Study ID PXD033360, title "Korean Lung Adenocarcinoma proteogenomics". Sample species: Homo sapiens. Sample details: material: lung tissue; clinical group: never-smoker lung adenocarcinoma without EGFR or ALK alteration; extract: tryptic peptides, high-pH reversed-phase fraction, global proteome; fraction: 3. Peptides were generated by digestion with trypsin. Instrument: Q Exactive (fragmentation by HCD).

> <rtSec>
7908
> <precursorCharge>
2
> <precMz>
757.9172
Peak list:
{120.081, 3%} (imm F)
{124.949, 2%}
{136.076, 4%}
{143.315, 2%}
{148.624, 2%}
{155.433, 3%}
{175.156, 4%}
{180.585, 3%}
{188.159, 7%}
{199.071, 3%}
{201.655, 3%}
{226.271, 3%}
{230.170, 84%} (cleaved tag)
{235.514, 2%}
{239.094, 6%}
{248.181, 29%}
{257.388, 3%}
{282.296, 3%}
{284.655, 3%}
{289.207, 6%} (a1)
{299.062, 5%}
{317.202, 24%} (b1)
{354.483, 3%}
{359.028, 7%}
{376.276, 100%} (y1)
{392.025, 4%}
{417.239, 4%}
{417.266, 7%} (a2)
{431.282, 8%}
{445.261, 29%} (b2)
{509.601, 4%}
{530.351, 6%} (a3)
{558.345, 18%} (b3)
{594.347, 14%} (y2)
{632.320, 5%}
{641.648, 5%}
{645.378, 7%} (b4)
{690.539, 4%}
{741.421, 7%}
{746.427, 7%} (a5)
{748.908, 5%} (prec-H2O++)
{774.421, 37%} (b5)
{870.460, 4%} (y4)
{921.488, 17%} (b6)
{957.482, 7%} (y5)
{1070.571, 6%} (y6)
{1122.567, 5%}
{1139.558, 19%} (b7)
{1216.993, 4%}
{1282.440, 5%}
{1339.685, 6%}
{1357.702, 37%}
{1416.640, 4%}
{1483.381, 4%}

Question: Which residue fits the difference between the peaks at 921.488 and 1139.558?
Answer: Spacing 218.070 -> tryptophan (W) with dioxidation, residue mass 218.069.

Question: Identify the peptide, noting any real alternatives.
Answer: [TMT6plex]-SQLSEFW[Dioxidation]K[TMT6plex] 0.90

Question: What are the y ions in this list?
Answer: y1, y2, y4, y5 and y6.

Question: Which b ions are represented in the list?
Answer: b1, b2, b3, b4, b5, b6 and b7.